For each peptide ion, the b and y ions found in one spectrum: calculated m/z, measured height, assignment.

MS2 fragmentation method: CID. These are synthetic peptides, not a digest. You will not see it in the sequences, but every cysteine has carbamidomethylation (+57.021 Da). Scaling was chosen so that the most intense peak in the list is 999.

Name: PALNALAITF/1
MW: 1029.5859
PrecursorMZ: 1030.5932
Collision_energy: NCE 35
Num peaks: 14
282.181 1 b3+
380.218 3 y3+
396.224 91 b4+
451.255 12 y4+
467.261 140 b5+
564.339 17 y5+
580.345 190 b6+
635.376 55 y6+
651.382 545 b7+
749.419 24 y7+
764.466 999 b8+
862.503 14 y8+
865.514 825 b9+
933.540 1 y9+

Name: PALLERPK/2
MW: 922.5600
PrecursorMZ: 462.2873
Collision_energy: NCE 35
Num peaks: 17
147.113 6 y1+
169.097 478 b2+
244.166 92 y2+
282.181 454 b3+
340.708 30 b6++
378.242 209 y6++
389.235 24 b7++
395.265 155 b4+
400.267 327 y3+
413.761 172 y7++
524.308 144 b5+
529.309 659 y4+
642.393 852 y5+
680.409 198 b6+
755.477 999 y6+
777.462 8 b7+
826.515 233 y7+

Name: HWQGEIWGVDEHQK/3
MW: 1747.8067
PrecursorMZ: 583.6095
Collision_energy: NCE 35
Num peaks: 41
206.619 16 y3++
255.116 10 b4++
271.140 38 y4++
275.171 88 y2+
319.638 33 b5++
324.146 147 b2+
328.654 79 y5++
376.180 22 b6++
378.188 90 y6++
406.698 294 y7++
412.230 97 y3+
452.204 100 b3+
469.219 751 b7++
497.730 136 b8++
499.738 698 y8++
509.226 60 b4+
541.273 331 y4+
547.264 52 b9++
556.280 330 y9++
604.778 16 b10++
638.268 448 b5+
649.312 92 y11++
656.300 502 y5+
669.299 32 b11++
713.341 219 y12++
737.829 411 b12++
751.352 999 b6+
755.368 252 y6+
801.858 260 b13++
806.381 641 y13++
812.390 904 y7+
937.432 207 b7+
994.453 198 b8+
998.469 215 y8+
1093.521 25 b9+
1111.553 22 y9+
1208.548 39 b10+
1240.596 1 y10+
1297.617 14 y11+
1337.591 20 b11+
1474.650 2 b12+

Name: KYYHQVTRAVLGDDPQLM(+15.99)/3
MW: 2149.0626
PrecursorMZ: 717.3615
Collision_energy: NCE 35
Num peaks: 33
228.118 4 b3++
279.137 131 y2+
292.166 7 b2+
407.196 29 y3+
455.229 45 b3+
504.249 193 y4+
574.304 32 b9++
592.288 36 b4+
615.811 45 y11++
619.276 49 y5+
623.838 81 b10++
666.335 81 y12++
680.380 58 b11++
708.891 552 b12++
720.346 5 b5+
734.303 6 y6+
766.404 45 b13++
791.324 45 y7+
819.415 13 b6+
823.918 583 b14++
848.428 60 y15++
872.444 62 b15++
904.408 61 y8+
920.462 39 b7+
929.959 56 y16++
936.474 999 b16++
993.016 824 b17++
1003.477 23 y9+
1011.491 147 y17++
1076.564 12 b8+
1246.669 8 b10+
1646.828 4 b14+
1743.881 2 b15+

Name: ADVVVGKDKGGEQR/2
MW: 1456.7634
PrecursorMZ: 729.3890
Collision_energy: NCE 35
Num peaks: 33
286.140 146 b3+
303.178 168 y2+
385.208 158 b4+
395.196 5 y7++
432.220 7 y3+
459.244 15 y8++
484.277 56 b5+
485.272 13 b10++
487.754 83 y9++
489.242 46 y4+
537.289 263 y10++
541.298 20 b6+
546.263 211 y5+
578.304 8 b12++
586.823 193 y11++
636.357 999 y12++
642.333 4 b13++
669.393 18 b7+
674.358 459 y6+
693.870 22 y13++
784.420 227 b8+
789.385 320 y7+
912.515 65 b9+
917.480 118 y8+
969.536 52 b10+
974.501 685 y9+
1026.558 7 b11+
1073.570 270 y10+
1155.600 190 b12+
1172.638 39 y11+
1271.707 2 y12+
1283.659 29 b13+
1386.734 1 y13+

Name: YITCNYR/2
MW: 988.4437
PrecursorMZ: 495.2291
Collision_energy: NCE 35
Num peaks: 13
175.119 10 y1+
277.155 237 b2+
338.182 15 y2+
357.155 98 y5++
378.202 37 b3+
413.697 6 y6++
452.225 27 y3+
538.233 6 b4+
612.256 71 y4+
652.276 2 b5+
713.304 999 y5+
815.339 4 b6+
826.388 14 y6+

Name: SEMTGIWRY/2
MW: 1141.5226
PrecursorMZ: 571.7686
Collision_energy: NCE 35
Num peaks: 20
182.081 109 y1+
217.082 320 b2+
319.176 2 y4++
338.182 262 y2+
348.122 135 b3+
398.211 9 y6++
449.170 253 b4+
463.731 391 y7++
481.232 584 b8++
506.192 86 b5+
524.262 999 y3+
528.253 10 y8++
619.276 380 b6+
637.346 200 y4+
694.367 681 y5+
795.415 584 y6+
805.355 105 b7+
926.455 521 y7+
961.456 301 b8+
1055.498 1 y8+

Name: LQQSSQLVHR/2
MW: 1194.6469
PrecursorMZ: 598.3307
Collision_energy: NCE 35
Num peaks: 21
175.119 52 y1+
242.150 240 b2+
312.178 392 y2+
370.208 101 b3+
370.214 101 y6++
411.246 252 y3+
457.241 29 b4+
477.759 285 y8++
511.275 6 b9++
524.330 245 y4+
541.789 163 y9++
544.273 31 b5+
652.389 129 y5+
672.331 43 b6+
739.421 271 y6+
785.415 68 b7+
826.453 551 y7+
884.484 118 b8+
954.512 999 y8+
1021.543 240 b9+
1082.570 3 y9+

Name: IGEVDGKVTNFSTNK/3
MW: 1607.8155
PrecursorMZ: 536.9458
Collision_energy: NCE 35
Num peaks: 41
171.113 55 b2+
181.605 1 y3++
225.121 2 y4++
261.156 5 y2+
298.656 9 y5++
300.155 103 b3+
350.187 1 b7++
355.677 6 y6++
362.203 19 y3+
399.224 69 b4+
406.201 10 y7++
449.235 78 y4+
450.245 23 b9++
455.735 9 y8++
507.267 9 b10++
514.251 57 b5+
519.783 28 y9++
548.293 171 y10++
571.272 7 b6+
580.801 15 b11++
596.304 61 y5+
605.807 278 y11++
624.317 5 b12++
655.341 464 y12++
674.841 2 b13++
699.367 13 b7+
710.347 90 y6+
719.862 501 y13++
731.862 7 b14++
748.373 999 y14++
798.436 11 b8+
811.394 34 y7+
899.483 8 b9+
910.463 17 y8+
1013.526 2 b10+
1038.558 1 y9+
1095.579 4 y10+
1160.595 1 b11+
1210.606 1 y11+
1247.627 1 b12+
1348.674 1 b13+

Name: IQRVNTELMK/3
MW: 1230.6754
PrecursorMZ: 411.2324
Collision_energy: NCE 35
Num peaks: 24
147.113 87 y1+
196.122 1 y3++
242.150 55 b2+
249.163 29 b4++
278.153 30 y2+
306.185 36 b5++
311.167 34 y5++
356.709 41 b6++
368.189 82 y6++
391.237 216 y3+
421.230 18 b7++
477.772 41 b8++
495.774 566 y8++
497.319 10 b4+
520.280 66 y4+
543.292 118 b9++
559.803 999 y9++
611.362 24 b5+
621.328 67 y5+
712.410 6 b6+
735.371 22 y6+
834.439 4 y7+
841.453 12 b7+
954.537 25 b8+

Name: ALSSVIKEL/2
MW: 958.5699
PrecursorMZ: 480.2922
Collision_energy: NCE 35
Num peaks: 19
185.128 280 b2+
261.145 123 y2+
272.160 116 b3+
301.200 1 y5++
350.224 21 b7++
359.193 51 b4+
388.232 132 y7++
389.239 390 y3+
414.745 332 b8++
444.774 37 y8++
458.261 601 b5+
502.324 928 y4+
571.345 280 b6+
601.392 157 y5+
688.424 201 y6+
699.440 282 b7+
775.456 999 y7+
828.483 579 b8+
888.540 1 y8+

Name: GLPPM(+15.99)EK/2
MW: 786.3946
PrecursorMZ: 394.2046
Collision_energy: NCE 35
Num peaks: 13
147.113 7 y1+
171.113 81 b2+
268.166 11 b3+
276.155 3 y2+
309.152 999 y5++
365.218 18 b4+
365.694 18 y6++
423.191 2 y3+
512.254 18 b5+
520.244 18 y4+
617.296 272 y5+
641.296 6 b6+
730.380 1 y6+